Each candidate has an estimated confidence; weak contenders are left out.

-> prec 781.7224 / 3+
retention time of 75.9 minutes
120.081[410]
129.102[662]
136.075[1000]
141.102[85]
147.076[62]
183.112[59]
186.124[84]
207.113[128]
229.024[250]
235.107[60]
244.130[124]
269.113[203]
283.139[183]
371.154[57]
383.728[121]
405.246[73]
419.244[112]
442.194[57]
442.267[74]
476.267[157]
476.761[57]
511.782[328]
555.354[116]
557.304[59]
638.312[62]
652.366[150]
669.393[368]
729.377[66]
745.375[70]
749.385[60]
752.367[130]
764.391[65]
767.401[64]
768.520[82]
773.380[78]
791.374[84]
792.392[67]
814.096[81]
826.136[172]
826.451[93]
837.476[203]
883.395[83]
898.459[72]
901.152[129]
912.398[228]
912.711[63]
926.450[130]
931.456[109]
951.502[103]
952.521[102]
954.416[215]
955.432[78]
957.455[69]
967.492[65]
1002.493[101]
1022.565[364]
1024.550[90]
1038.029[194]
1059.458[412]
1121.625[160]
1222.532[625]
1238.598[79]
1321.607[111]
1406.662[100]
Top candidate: KAIELNPANAVYFC(+57.02)NRAAAYS [0.99]
Modified residues: carbamidomethylation on C14
Chemical formula: C104H159N29O31S
Theoretical neutral mass: 2342.1478 Da
Bonds covered: 14 of 20
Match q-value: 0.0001
Precursor neutral mass: 2342.145 Da
Fragment annotation:
136.075,imm Y
1222.532,y10+
1059.458,y9+
120.081,imm F
669.393,b6+
1022.565,b10+
511.782,b10++
912.398,y8+
269.113,y2+
837.476,b8+
1038.029,b19++
283.139,int NPA
1121.625,b11+
476.267,b9++
652.366,b6-NH3+
752.367,y7+
207.113,int AY-CO
383.728,b7++
555.354,b5+
419.244,b8++
1321.607,y11+
931.456,b16++
1002.493,b18++
442.267,b4+
235.107,int AY
183.112,b2-NH3+

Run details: Material from Homo sapiens was analysed. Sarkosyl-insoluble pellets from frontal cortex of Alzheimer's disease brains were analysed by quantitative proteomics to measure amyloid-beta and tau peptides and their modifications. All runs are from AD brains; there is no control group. Sample conditions: material: frontal cortex; clinical group: Alzheimer's disease. Cleaved with Lys-N. Fragmentation was carried out by HCD, with Orbitrap Eclipse as the instrument.